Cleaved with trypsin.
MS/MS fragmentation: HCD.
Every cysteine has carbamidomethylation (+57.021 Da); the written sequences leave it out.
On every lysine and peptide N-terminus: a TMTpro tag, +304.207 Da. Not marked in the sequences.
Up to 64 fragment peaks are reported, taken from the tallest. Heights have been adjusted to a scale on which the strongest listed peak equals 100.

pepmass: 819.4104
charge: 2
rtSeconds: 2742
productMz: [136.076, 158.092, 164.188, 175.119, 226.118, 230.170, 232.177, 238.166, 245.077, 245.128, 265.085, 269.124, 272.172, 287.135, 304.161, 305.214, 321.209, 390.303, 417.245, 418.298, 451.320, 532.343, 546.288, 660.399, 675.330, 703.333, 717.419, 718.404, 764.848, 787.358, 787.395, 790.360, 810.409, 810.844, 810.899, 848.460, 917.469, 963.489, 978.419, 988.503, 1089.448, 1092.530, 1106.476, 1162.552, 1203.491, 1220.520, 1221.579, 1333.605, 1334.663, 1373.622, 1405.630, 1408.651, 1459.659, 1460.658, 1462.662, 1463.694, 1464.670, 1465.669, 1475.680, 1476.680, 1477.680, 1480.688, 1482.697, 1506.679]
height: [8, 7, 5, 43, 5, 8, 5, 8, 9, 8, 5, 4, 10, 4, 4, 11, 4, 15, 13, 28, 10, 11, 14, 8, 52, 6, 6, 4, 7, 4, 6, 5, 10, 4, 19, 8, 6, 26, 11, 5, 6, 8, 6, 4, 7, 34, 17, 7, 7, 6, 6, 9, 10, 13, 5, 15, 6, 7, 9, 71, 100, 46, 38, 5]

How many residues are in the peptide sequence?
Peptide length = 11 residues.

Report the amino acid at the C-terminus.
Arginine (R).

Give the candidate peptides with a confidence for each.
INQGMDEELER
Confidence: 99%

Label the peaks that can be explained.
175.119 = y1+ | 304.161 = y2+ | 417.245 = y3+ | 546.288 = y4+ | 675.330 = y5+ | 790.360 = y6+ | 978.419 = y8+ | 1106.476 = y9+ | 1220.520 = y10+ | 418.298 = b1+ | 532.343 = b2+ | 660.399 = b3+ | 717.419 = b4+ | 848.460 = b5+ | 963.489 = b6+ | 1092.530 = b7+ | 1221.579 = b8+ | 1334.663 = b9+ | 1463.694 = b10+ | 158.092 = y1-NH3+ | 287.135 = y2-NH3+ | 1089.448 = y9-NH3+ | 1203.491 = y10-NH3+ | 390.303 = a1+ | 810.409 = p-H2O++ | 810.899 = p-NH3++ | 245.077 = internal DE | 305.214 = intact tag

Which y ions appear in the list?
y1, y2, y3, y4, y5, y6, y8, y9 and y10.

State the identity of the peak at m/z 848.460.
The signal at m/z 848.460 is annotated b5+: the first 5 residues (INQGM), charge 1+.